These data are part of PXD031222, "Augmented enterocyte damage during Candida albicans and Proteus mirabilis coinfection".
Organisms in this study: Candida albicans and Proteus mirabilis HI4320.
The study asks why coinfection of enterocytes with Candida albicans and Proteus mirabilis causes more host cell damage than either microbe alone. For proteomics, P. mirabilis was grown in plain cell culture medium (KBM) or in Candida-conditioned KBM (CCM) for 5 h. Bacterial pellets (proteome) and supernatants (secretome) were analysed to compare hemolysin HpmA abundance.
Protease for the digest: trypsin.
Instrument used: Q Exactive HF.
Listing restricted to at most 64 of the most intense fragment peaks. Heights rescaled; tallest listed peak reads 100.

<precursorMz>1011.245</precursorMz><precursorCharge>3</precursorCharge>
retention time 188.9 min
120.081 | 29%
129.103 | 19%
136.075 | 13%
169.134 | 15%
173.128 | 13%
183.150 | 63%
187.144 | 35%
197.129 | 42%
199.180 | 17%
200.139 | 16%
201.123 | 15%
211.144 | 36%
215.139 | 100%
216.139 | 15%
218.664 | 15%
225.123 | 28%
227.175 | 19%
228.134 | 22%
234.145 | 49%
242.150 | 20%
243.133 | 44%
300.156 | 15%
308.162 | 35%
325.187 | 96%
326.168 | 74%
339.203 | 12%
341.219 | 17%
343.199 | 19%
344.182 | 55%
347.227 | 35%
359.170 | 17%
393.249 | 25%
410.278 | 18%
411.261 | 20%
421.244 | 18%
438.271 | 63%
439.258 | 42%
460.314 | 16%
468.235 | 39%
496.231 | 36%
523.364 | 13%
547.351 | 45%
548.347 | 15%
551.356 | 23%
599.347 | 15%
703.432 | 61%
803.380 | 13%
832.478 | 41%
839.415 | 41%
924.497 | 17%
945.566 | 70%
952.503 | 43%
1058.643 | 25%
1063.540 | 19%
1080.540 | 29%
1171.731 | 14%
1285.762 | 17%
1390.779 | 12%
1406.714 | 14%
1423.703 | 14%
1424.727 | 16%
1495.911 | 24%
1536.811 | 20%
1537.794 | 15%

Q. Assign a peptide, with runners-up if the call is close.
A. ELTLQPFNHPVFIPINLILEGVSLLSK, probability 99%

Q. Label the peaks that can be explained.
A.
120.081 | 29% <F immonium>
129.103 | 19% <y1-H2O>
136.075 | 13% <n/a>
169.134 | 15% <internal-PV-CO>
173.128 | 13% <internal-SL-CO>
183.150 | 63% <internal-IP-CO>
187.144 | 35% <n/a>
197.129 | 42% <internal-PV>
199.180 | 17% <internal-LI-CO>
200.139 | 16% <internal-IN-CO>
201.123 | 15% <internal-SL>
211.144 | 36% <internal-IP>
215.139 | 100% <a2>
216.139 | 15% <n/a>
218.664 | 15% <n/a>
225.123 | 28% <b2-H2O>
227.175 | 19% <internal-LI>
228.134 | 22% <internal-IN>
234.145 | 49% <y2>
242.150 | 20% <internal-LQ>
243.133 | 44% <b2>
300.156 | 15% <internal-LEG>
308.162 | 35% <n/a>
325.187 | 96% <internal-PIN>
326.168 | 74% <b3-H2O>
339.203 | 12% <internal-LQP>
341.219 | 17% <internal-INL>
343.199 | 19% <internal-TLQ>
344.182 | 55% <b3>
347.227 | 35% <y3>
359.170 | 17% <internal-PFN>
393.249 | 25% <n/a>
410.278 | 18% <n/a>
411.261 | 20% <n/a>
421.244 | 18% <n/a>
438.271 | 63% <internal-IPIN>
439.258 | 42% <b4-H2O>
460.314 | 16% <y4>
468.235 | 39% <n/a>
496.231 | 36% <internal-PFNH>
523.364 | 13% <n/a>
547.351 | 45% <y5>
548.347 | 15% <n/a>
551.356 | 23% <internal-PINLI>
599.347 | 15% <n/a>
703.432 | 61% <y7>
803.380 | 13% <n/a>
832.478 | 41% <y8>
839.415 | 41% <n/a>
924.497 | 17% <n/a>
945.566 | 70% <y9>
952.503 | 43% <n/a>
1058.643 | 25% <y10>
1063.540 | 19% <b9-NH3>
1080.540 | 29% <b9>
1171.731 | 14% <y11>
1285.762 | 17% <y12>
1390.779 | 12% <b25-H2O++>
1406.714 | 14% <b12-NH3>
1423.703 | 14% <n/a>
1424.727 | 16% <n/a>
1495.911 | 24% <y14>
1536.811 | 20% <b13>
1537.794 | 15% <n/a>

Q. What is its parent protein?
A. ATP synthase subunit a (atpB, B4F0E1, Proteus mirabilis), residues 180 to 206.

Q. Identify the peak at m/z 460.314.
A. The ion at m/z 460.314 is y4, corresponding to the last 4 residues (LLSK), charge 1+.

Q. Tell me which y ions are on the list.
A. y2, y3, y4, y5, y7, y8, y9, y10, y11, y12 and y14.